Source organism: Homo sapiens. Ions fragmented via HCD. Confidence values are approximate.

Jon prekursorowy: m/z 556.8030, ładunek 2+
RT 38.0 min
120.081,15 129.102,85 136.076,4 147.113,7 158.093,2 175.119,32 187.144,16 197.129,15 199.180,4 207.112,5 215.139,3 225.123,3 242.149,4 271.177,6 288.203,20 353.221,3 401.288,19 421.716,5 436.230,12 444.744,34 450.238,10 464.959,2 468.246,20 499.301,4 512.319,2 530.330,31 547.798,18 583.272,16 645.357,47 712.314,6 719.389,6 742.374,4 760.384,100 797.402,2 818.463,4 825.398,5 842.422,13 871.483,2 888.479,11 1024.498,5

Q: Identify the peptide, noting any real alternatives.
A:
1) (-17.03)-QLKDDEILR	99%

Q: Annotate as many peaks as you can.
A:
  158.093 y1-NH3
  175.119 y1
  197.129 a2
  207.112 b2-H2O
  225.123 b2
  271.177 y2-NH3
  288.203 y2
  353.221 b3
  401.288 y3
  436.230 y7-NH3++
  444.744 y7++
  450.238 b4-H2O
  468.246 b4
  512.319 y4-H2O
  530.330 y4
  547.798 precursor-H2O++
  583.272 b5
  645.357 y5
  712.314 b6
  742.374 y6-H2O
  760.384 y6
  797.402 a7
  825.398 b7
  888.479 y7

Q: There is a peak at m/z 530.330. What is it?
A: The signal at m/z 530.330 is annotated y4: the last 4 residues (EILR), charge 1+.

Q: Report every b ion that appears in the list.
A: b2, b3, b4, b5, b6 and b7.

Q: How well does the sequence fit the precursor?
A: From the calculated m/z, 556.8009, an error of +3.7 ppm follows.

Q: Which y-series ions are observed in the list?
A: y1, y2, y3, y4, y5, y6 and y7.